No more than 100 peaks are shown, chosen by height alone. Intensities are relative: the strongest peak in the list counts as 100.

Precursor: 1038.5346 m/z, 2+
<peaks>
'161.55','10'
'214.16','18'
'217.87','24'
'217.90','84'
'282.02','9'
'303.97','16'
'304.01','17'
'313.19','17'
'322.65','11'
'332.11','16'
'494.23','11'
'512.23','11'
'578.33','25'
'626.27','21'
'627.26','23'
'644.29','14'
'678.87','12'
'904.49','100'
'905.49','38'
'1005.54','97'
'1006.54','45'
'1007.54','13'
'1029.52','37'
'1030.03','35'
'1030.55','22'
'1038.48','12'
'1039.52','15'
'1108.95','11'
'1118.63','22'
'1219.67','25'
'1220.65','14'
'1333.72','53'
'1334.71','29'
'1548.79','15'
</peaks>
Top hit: QLASEDVNTITPTQGFNIK 90%
Theoretical neutral mass: 2075.0535 Da
Error: +0.6 ppm
Matched intensity: 66%
Bond coverage: 8 of 18
Source protein: ADP-ribosylation factor-like protein 3 (arl3l1, Q6PC92)
Protein's organism: Danio rerio
Observed mass: 2075.055 Da
Residues whose order the peaks leave open: Q1-A3, S4-D6, P12-Q14, G15-K19
Interpreted peaks: 214.16 [a2] | 313.19 [b3] | 332.11 [internal-SED] | 512.23 [b5-NH3] | 578.33 [y5] | 626.27 [b6-H2O] | 627.26 [b6-NH3] | 644.29 [b6] | 904.49 [y8] | 905.49 [y8 13C] | 1005.54 [y9] | 1006.54 [y9 13C] | 1007.54 [y9 13C2] | 1029.52 [parent-H2O(2+)] | 1030.03 [parent-H2O(2+) 13C] | 1118.63 [y10] | 1219.67 [y11] | 1333.72 [y12]

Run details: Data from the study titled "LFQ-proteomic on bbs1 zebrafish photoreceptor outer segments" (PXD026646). The sample material stems from Danio rerio. Sample conditions: material: photoreceptor outer segments (retina); genotype: wild type sibling; time: adult, 5 months; extract: sucrose gradient enriched outer segments. The digest was prepared with trypsin. Instrument = Q Exactive HF; fragmentation = HCD.